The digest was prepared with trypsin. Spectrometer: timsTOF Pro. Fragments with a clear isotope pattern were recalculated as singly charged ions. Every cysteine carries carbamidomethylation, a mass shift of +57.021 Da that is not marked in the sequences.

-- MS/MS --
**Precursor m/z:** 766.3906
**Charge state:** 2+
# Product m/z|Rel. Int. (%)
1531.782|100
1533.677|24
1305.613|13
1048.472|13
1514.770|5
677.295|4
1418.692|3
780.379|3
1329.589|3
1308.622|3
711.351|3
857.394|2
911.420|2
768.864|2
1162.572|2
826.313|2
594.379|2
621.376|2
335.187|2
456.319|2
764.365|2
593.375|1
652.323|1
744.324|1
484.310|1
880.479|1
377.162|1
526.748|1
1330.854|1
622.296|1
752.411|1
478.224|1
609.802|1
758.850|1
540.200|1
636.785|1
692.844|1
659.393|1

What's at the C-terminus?
Residue: lysine (K).

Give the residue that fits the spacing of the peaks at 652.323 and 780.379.
Gap of 128.056 observed, consistent with residue mass 128.059 for glutamine (Q).

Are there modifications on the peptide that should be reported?
None.

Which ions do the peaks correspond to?
335.19 [y3] | 652.32 [y6] | 780.38 [y7] | 911.42 [y8] | 1048.47 [y9] | 609.80 [y11 2+] | 1305.61 [y12] | 1418.69 [y13] | 484.31 [b5] | 621.38 [b6] | 752.41 [b7] | 880.48 [b8] | 456.32 [a5] | 593.38 [a6] | 1531.78 [precursor]

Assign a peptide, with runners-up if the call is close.
IISGIHMQTSESTK (prob. 99%)